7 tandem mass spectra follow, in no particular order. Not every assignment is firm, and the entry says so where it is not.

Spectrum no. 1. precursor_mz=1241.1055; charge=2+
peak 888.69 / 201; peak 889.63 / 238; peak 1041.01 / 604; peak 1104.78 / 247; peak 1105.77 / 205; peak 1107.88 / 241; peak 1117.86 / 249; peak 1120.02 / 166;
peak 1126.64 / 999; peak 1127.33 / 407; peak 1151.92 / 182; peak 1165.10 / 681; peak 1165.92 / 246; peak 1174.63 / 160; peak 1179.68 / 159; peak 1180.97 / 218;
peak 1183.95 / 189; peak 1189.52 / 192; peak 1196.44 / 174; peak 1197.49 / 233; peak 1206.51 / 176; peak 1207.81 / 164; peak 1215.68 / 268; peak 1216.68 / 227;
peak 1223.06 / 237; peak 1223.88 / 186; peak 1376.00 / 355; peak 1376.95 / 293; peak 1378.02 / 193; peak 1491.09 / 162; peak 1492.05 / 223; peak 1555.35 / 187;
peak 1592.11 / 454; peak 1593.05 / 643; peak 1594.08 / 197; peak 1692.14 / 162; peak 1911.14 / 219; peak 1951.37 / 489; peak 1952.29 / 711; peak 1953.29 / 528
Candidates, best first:
- LDGDKPYVTDN(deam)SNYIVDLYFK isolated at M+1 | weak
- LDGDKPYVTDNSN(deam)YIVDLYFK isolated at M+1 | very weak
- LDGDKPYVTDNSNYIVDLYFK isolated at M+2 | very weak
Labelled peaks under the best match:
peak 888.69 / 201 b8; peak 889.63 / 238 unassigned; peak 1041.01 / 604 y17 2+; peak 1104.78 / 247 b10; peak 1105.77 / 205 b10 13C; peak 1107.88 / 241 unassigned; peak 1117.86 / 249 y19-H2O 2+; peak 1120.02 / 166 unassigned;
peak 1126.64 / 999 y19 2+; peak 1127.33 / 407 unassigned; peak 1151.92 / 182 unassigned; peak 1165.10 / 681 unassigned; peak 1165.92 / 246 unassigned; peak 1174.63 / 160 unassigned; peak 1179.68 / 159 unassigned; peak 1180.97 / 218 unassigned;
peak 1183.95 / 189 unassigned; peak 1189.52 / 192 unassigned; peak 1196.44 / 174 unassigned; peak 1197.49 / 233 unassigned; peak 1206.51 / 176 unassigned; peak 1207.81 / 164 unassigned; peak 1215.68 / 268 unassigned; peak 1216.68 / 227 unassigned;
peak 1223.06 / 237 unassigned; peak 1223.88 / 186 unassigned; peak 1376.00 / 355 unassigned; peak 1376.95 / 293 y11; peak 1378.02 / 193 y11 13C; peak 1491.09 / 162 unassigned; peak 1492.05 / 223 y12; peak 1555.35 / 187 unassigned;
peak 1592.11 / 454 unassigned; peak 1593.05 / 643 y13; peak 1594.08 / 197 y13 13C; peak 1692.14 / 162 y14; peak 1911.14 / 219 b17; peak 1951.37 / 489 unassigned; peak 1952.29 / 711 y16; peak 1953.29 / 528 y16 13C

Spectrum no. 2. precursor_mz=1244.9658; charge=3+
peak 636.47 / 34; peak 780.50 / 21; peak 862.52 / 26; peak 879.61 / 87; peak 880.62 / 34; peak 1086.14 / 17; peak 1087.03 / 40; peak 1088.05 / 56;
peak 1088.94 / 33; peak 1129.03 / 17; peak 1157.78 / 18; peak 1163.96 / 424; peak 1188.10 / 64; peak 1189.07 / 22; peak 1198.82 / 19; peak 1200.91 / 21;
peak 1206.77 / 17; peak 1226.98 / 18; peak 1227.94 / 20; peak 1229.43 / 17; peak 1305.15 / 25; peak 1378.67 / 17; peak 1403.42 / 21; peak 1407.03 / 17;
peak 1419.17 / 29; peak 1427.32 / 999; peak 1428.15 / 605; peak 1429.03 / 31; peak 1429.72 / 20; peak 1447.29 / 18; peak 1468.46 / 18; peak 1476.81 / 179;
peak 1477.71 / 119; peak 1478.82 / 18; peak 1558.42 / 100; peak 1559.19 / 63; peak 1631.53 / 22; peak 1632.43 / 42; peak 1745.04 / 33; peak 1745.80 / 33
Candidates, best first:
- NEPEFYVPFDGTFSAQN(deam)LLDFVELNKFPVVVR isolated at M+1 | weak
- NEPEFYVPFDGTFSAQ(deam)NLLDFVELNKFPVVVR isolated at M+1 | very weak
- NEPEFYVPFDGTFSAQNLLDFVELN(deam)KFPVVVR isolated at M+1 | very weak
Labelled peaks under the best match:
peak 636.47 / 34 unassigned; peak 780.50 / 21 b6; peak 862.52 / 26 unassigned; peak 879.61 / 87 b7; peak 880.62 / 34 b7 13C; peak 1086.14 / 17 unassigned; peak 1087.03 / 40 unassigned; peak 1088.05 / 56 unassigned;
peak 1088.94 / 33 unassigned; peak 1129.03 / 17 unassigned; peak 1157.78 / 18 unassigned; peak 1163.96 / 424 y30 3+; peak 1188.10 / 64 unassigned; peak 1189.07 / 22 unassigned; peak 1198.82 / 19 unassigned; peak 1200.91 / 21 unassigned;
peak 1206.77 / 17 unassigned; peak 1226.98 / 18 unassigned; peak 1227.94 / 20 unassigned; peak 1229.43 / 17 unassigned; peak 1305.15 / 25 y23 2+; peak 1378.67 / 17 unassigned; peak 1403.42 / 21 unassigned; peak 1407.03 / 17 unassigned;
peak 1419.17 / 29 unassigned; peak 1427.32 / 999 y25 2+; peak 1428.15 / 605 unassigned; peak 1429.03 / 31 unassigned; peak 1429.72 / 20 y12-NH3; peak 1447.29 / 18 unassigned; peak 1468.46 / 18 unassigned; peak 1476.81 / 179 y26 2+;
peak 1477.71 / 119 unassigned; peak 1478.82 / 18 unassigned; peak 1558.42 / 100 y27 2+; peak 1559.19 / 63 unassigned; peak 1631.53 / 22 unassigned; peak 1632.43 / 42 unassigned; peak 1745.04 / 33 y30 2+; peak 1745.80 / 33 unassigned

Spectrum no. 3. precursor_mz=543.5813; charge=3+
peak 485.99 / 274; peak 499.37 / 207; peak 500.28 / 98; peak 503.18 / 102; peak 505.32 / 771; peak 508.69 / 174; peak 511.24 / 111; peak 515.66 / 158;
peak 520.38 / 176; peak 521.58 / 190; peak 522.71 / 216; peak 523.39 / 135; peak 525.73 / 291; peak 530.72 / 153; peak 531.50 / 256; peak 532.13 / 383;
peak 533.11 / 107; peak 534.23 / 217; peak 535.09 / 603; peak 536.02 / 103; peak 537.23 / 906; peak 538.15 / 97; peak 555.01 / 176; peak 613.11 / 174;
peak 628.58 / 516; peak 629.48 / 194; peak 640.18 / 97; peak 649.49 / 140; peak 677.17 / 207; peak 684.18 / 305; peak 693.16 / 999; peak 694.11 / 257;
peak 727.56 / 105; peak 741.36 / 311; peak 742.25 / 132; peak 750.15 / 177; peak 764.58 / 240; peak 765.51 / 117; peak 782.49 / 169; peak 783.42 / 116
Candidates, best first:
- DKEFSEKDEGGMGAK isolated at M+1 | very strong
Labelled peaks:
peak 485.99 / 274 unassigned; peak 499.37 / 207 unassigned; peak 500.28 / 98 unassigned; peak 503.18 / 102 unassigned; peak 505.32 / 771 y14 3+; peak 508.69 / 174 unassigned; peak 511.24 / 111 unassigned; peak 515.66 / 158 unassigned;
peak 520.38 / 176 y6 or b4; peak 521.58 / 190 unassigned; peak 522.71 / 216 unassigned; peak 523.39 / 135 unassigned; peak 525.73 / 291 unassigned; peak 530.72 / 153 unassigned; peak 531.50 / 256 unassigned; peak 532.13 / 383 unassigned;
peak 533.11 / 107 unassigned; peak 534.23 / 217 unassigned; peak 535.09 / 603 unassigned; peak 536.02 / 103 unassigned; peak 537.23 / 906 unassigned; peak 538.15 / 97 unassigned; peak 555.01 / 176 y11 2+ or b9 2+; peak 613.11 / 174 unassigned;
peak 628.58 / 516 y12 2+; peak 629.48 / 194 unassigned; peak 640.18 / 97 unassigned; peak 649.49 / 140 y7; peak 677.17 / 207 unassigned; peak 684.18 / 305 unassigned; peak 693.16 / 999 y13 2+; peak 694.11 / 257 unassigned;
peak 727.56 / 105 unassigned; peak 741.36 / 311 b14 2+; peak 742.25 / 132 unassigned; peak 750.15 / 177 unassigned; peak 764.58 / 240 y8; peak 765.51 / 117 y8 13C; peak 782.49 / 169 unassigned; peak 783.42 / 116 unassigned

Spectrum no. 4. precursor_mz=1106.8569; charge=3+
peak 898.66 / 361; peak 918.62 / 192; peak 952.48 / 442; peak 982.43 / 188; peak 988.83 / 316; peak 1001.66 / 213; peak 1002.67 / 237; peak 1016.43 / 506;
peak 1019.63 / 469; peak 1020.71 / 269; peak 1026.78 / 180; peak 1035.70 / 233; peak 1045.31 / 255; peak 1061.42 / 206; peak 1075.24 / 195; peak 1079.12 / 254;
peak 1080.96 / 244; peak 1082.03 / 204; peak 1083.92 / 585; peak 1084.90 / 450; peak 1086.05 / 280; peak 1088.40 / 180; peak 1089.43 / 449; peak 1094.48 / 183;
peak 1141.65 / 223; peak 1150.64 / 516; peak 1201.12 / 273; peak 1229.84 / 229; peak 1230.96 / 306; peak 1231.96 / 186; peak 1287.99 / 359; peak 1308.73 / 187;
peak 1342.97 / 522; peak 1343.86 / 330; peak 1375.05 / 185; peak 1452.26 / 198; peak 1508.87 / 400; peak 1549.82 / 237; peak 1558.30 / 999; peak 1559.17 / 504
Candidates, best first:
- SGAFGGYDYTPLLSTLEGN(deam)SGFGQGDYFLVGK | moderate
Labelled peaks:
peak 898.66 / 361 y8; peak 918.62 / 192 b9; peak 952.48 / 442 unassigned; peak 982.43 / 188 unassigned; peak 988.83 / 316 unassigned; peak 1001.66 / 213 b10-H2O; peak 1002.67 / 237 unassigned; peak 1016.43 / 506 unassigned;
peak 1019.63 / 469 b10; peak 1020.71 / 269 b10 13C; peak 1026.78 / 180 y9; peak 1035.70 / 233 unassigned; peak 1045.31 / 255 b21 2+; peak 1061.42 / 206 unassigned; peak 1075.24 / 195 unassigned; peak 1079.12 / 254 unassigned;
peak 1080.96 / 244 unassigned; peak 1082.03 / 204 unassigned; peak 1083.92 / 585 y10; peak 1084.90 / 450 y10 13C; peak 1086.05 / 280 unassigned; peak 1088.40 / 180 unassigned; peak 1089.43 / 449 unassigned; peak 1094.48 / 183 unassigned;
peak 1141.65 / 223 unassigned; peak 1150.64 / 516 y22 2+; peak 1201.12 / 273 unassigned; peak 1229.84 / 229 b12; peak 1230.96 / 306 y11; peak 1231.96 / 186 y11 13C; peak 1287.99 / 359 y12; peak 1308.73 / 187 unassigned;
peak 1342.97 / 522 b13; peak 1343.86 / 330 b13 13C; peak 1375.05 / 185 y13; peak 1452.26 / 198 unassigned; peak 1508.87 / 400 b29 2+; peak 1549.82 / 237 unassigned; peak 1558.30 / 999 b30 2+; peak 1559.17 / 504 unassigned

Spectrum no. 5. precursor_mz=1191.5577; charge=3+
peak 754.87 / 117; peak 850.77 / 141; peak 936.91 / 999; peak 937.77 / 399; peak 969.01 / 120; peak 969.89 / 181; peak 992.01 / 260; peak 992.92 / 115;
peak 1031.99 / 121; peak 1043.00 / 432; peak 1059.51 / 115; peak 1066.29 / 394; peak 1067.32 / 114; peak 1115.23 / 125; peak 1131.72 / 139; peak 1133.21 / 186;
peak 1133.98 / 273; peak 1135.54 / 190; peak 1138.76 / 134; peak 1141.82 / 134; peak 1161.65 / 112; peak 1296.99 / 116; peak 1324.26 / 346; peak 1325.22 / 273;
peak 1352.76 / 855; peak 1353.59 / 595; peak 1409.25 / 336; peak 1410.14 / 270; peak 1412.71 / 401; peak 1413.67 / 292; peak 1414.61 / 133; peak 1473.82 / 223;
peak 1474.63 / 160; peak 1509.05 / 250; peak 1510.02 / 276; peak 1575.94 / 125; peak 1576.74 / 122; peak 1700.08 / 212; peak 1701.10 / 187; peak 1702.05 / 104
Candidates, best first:
- GDTFGFELGPN(deam)DVVAHELYPDASFTDAHGYLSK isolated at M+2 | very weak
Labelled peaks:
peak 754.87 / 117 y14 2+; peak 850.77 / 141 y23 3+; peak 936.91 / 999 unassigned; peak 937.77 / 399 unassigned; peak 969.01 / 120 unassigned; peak 969.89 / 181 unassigned; peak 992.01 / 260 unassigned; peak 992.92 / 115 unassigned;
peak 1031.99 / 121 b19 2+ or y28 3+; peak 1043.00 / 432 unassigned; peak 1059.51 / 115 unassigned; peak 1066.29 / 394 unassigned; peak 1067.32 / 114 unassigned; peak 1115.23 / 125 unassigned; peak 1131.72 / 139 unassigned; peak 1133.21 / 186 unassigned;
peak 1133.98 / 273 unassigned; peak 1135.54 / 190 unassigned; peak 1138.76 / 134 unassigned; peak 1141.82 / 134 unassigned; peak 1161.65 / 112 unassigned; peak 1296.99 / 116 unassigned; peak 1324.26 / 346 y24 2+; peak 1325.22 / 273 unassigned;
peak 1352.76 / 855 y25 2+; peak 1353.59 / 595 unassigned; peak 1409.25 / 336 y26 2+; peak 1410.14 / 270 unassigned; peak 1412.71 / 401 unassigned; peak 1413.67 / 292 unassigned; peak 1414.61 / 133 unassigned; peak 1473.82 / 223 y27 2+;
peak 1474.63 / 160 unassigned; peak 1509.05 / 250 unassigned; peak 1510.02 / 276 unassigned; peak 1575.94 / 125 y29 2+; peak 1576.74 / 122 unassigned; peak 1700.08 / 212 y31 2+; peak 1701.10 / 187 unassigned; peak 1702.05 / 104 unassigned

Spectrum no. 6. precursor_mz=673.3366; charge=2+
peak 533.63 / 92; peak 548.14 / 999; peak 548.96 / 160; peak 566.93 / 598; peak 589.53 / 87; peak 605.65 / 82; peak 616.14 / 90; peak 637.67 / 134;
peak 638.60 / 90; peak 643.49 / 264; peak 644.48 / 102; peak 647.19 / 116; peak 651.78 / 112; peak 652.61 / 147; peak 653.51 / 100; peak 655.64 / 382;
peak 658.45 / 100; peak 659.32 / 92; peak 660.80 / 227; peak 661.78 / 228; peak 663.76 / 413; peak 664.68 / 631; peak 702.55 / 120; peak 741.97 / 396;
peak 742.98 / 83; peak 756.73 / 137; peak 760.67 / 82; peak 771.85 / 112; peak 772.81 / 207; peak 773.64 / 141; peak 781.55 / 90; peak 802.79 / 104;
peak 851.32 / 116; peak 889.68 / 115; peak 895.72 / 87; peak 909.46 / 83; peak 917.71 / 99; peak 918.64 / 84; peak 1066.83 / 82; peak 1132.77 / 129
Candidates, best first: unassigned

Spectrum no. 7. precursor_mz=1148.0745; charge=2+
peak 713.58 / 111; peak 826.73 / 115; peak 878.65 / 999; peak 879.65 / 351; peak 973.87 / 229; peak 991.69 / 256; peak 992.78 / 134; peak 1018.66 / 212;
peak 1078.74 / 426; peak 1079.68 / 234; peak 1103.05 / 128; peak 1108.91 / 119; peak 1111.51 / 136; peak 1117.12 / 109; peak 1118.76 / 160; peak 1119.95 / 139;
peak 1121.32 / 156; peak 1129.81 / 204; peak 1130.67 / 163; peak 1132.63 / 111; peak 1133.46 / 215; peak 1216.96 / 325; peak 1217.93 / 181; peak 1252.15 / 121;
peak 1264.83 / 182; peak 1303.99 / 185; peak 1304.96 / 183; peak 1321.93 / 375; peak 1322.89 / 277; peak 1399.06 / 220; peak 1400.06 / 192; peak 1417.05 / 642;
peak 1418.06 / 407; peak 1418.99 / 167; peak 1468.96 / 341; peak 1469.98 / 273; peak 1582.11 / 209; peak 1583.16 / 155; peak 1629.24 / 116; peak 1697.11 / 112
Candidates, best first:
- LKENLDIFGWSIPDEDFQK isolated at M+1 | very strong
Labelled peaks:
peak 713.58 / 111 b6; peak 826.73 / 115 b7; peak 878.65 / 999 y7; peak 879.65 / 351 y7 13C; peak 973.87 / 229 b8; peak 991.69 / 256 y8; peak 992.78 / 134 y8 13C; peak 1018.66 / 212 unassigned;
peak 1078.74 / 426 y9; peak 1079.68 / 234 y9 13C; peak 1103.05 / 128 unassigned; peak 1108.91 / 119 unassigned; peak 1111.51 / 136 unassigned; peak 1117.12 / 109 unassigned; peak 1118.76 / 160 unassigned; peak 1119.95 / 139 unassigned;
peak 1121.32 / 156 unassigned; peak 1129.81 / 204 unassigned; peak 1130.67 / 163 unassigned; peak 1132.63 / 111 unassigned; peak 1133.46 / 215 unassigned; peak 1216.96 / 325 b10; peak 1217.93 / 181 b10 13C; peak 1252.15 / 121 unassigned;
peak 1264.83 / 182 y10; peak 1303.99 / 185 b11; peak 1304.96 / 183 b11 13C; peak 1321.93 / 375 y11; peak 1322.89 / 277 y11 13C; peak 1399.06 / 220 b12-H2O; peak 1400.06 / 192 b12-H2O 13C; peak 1417.05 / 642 b12;
peak 1418.06 / 407 b12 13C; peak 1418.99 / 167 unassigned; peak 1468.96 / 341 y12; peak 1469.98 / 273 y12 13C; peak 1582.11 / 209 y13; peak 1583.16 / 155 y13 13C; peak 1629.24 / 116 b14; peak 1697.11 / 112 y14

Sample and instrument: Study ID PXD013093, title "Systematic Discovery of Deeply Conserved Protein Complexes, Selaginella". The sample comes from Selaginella moellendorffii. The peptides result from digestion with trypsin. Data acquired on Orbitrap Fusion Lumos. Expect fragment mass errors of up to 0.5 m/z.